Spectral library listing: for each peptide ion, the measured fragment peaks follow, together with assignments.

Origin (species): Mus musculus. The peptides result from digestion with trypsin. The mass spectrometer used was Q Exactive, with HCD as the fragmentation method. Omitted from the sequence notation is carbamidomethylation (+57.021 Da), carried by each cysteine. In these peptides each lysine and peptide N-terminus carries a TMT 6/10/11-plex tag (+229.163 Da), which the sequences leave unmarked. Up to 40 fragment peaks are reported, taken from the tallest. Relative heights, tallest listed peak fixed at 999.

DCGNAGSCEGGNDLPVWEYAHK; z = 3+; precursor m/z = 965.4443
513.334 999 = y2
376.275 945 = y1
138.055 883
584.371 584 = y3
230.170 568 = cleaved tag
1523.567 521 = b13
1258.677 500 = y8
747.433 490 = y4
676.291 446 = b4
747.330 388 = b5
891.382 379 = b7
804.350 364 = b6
1062.557 354 = y6
110.071 347 = immonium H
159.091 341 = immonium W
169.133 323 = internal PV-CO
876.476 322 = y5
168.065 305
1180.454 300 = b9
204.086 255
197.128 245 = internal PV
257.171 222 = y2^2
136.076 205 = immonium Y
1051.412 191 = b8
248.180 189
344.119 175 = internal GGND
531.782 168 = y6^2
316.128 161 = internal WE
1636.653 156 = b14
133.043 154 = immonium C(cam)
186.076 153
345.197 147 = b1
512.249 146 = internal PVWE
1237.480 143 = b10
232.140 143
120.081 139
1837.583 137
374.221 134 = y4^2
719.334 131 = a5
1034.178 120
Chance of being right: 99%